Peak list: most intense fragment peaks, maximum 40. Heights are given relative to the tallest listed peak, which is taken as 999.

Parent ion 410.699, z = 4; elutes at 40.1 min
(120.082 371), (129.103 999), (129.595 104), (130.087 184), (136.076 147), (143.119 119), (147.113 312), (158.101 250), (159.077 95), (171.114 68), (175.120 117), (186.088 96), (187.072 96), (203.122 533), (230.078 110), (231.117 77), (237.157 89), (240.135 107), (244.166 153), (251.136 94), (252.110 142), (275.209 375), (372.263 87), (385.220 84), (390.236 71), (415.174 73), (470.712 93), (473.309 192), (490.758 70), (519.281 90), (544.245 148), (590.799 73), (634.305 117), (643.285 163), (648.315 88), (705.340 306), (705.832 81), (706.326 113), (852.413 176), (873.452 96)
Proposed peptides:
1. MVNDAEKFADEDKK | 0.99
Formula: C69H110N18O26S; Theoretical neutral mass: 1638.7559 Da; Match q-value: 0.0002; Taxon: Nematostella vectensis; Precursor neutral mass: 1638.767 Da
Fragment ions: 147.113 y1, 275.209 y2, 390.236 y3, 519.281 y4, 634.305 y5, 705.340 y6, 852.413 y7, 490.758 y8^2, 590.799 y10^2, 648.315 y11^2, 231.117 b2, 129.103 y1-H2O, 130.087 y1-NH3, 129.595 y2-NH3^2, 251.136 y4-H2O^2, 203.122 a2, 159.077 internal-DA-CO, 187.072 internal-DA, 230.078 internal-ND, 120.082 F immonium

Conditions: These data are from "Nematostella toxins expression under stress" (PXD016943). The sample was taken from Nematostella vectensis. Recorded for this sample: material: whole polyps (3 females pooled); strain: North Carolina population; treatment: control (20 °C, normal conditions). The protein sample was treated with trypsin for digestion. Instrument used: Q Exactive. Fragmentation used: HCD.